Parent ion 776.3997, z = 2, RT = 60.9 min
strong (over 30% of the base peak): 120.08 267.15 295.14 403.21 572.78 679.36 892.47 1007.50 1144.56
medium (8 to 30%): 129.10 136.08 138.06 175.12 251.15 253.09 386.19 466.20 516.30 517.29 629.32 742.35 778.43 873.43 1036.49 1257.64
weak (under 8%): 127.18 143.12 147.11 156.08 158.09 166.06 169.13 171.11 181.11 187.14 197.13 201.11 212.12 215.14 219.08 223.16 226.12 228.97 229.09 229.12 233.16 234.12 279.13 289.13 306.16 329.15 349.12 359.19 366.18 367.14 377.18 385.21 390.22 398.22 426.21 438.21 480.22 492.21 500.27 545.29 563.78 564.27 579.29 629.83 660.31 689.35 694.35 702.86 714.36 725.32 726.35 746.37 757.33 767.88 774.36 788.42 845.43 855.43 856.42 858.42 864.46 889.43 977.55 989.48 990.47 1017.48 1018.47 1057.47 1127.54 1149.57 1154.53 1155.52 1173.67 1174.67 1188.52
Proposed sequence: FFIHDNVYIPMR
Estimated probability: 90%
Alternatives: none found
PTMs: none; Theoretical neutral mass: 1550.7704 Da; Mass error: +9.3 ppm; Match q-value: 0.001; Observed mass: 1550.785 Da; Specificity: one end was not made by the enzyme
Explained peaks:
F immonium: 120.08
Y immonium: 136.08
y1-17: 158.09
y1: 175.12
internal IH-28: 223.16
internal IH: 251.15
internal HD: 253.09
a2: 267.15
y2-17: 289.13
b2: 295.14
y2: 306.16
internal DNV: 329.15
internal IHD: 366.18
internal HDN: 367.14
internal NVY: 377.18
y3-17: 386.19
b3-18: 390.22
internal FIH: 398.22
y3: 403.21
internal HDNV: 466.20
internal IHDN: 480.22
internal DNVY: 492.21
y4: 516.30
a4: 517.29
b4: 545.29
y9-18^2: 563.78
y9-17^2: 564.27
y9^2: 572.78
b5: 660.31
y5: 679.36
y11-17^2: 694.35
y11^2: 702.86
b6-17: 757.33
prec-17^2: 767.88
b6: 774.36
y6: 778.43
a7: 845.43
b7: 873.43
y7: 892.47
y8-18: 989.48
y8-17: 990.47
y8: 1007.50
b8-18: 1018.47
b8: 1036.49
y9-17: 1127.54
y9: 1144.56
b9: 1149.57
y10: 1257.64

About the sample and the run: Sample details: organism: Metallosphaera javensis; material: whole cells; treatment: none (host monoculture). Digestion was done with trypsin. Recorded with HCD fragmentation (instrument: Orbitrap Exploris 480).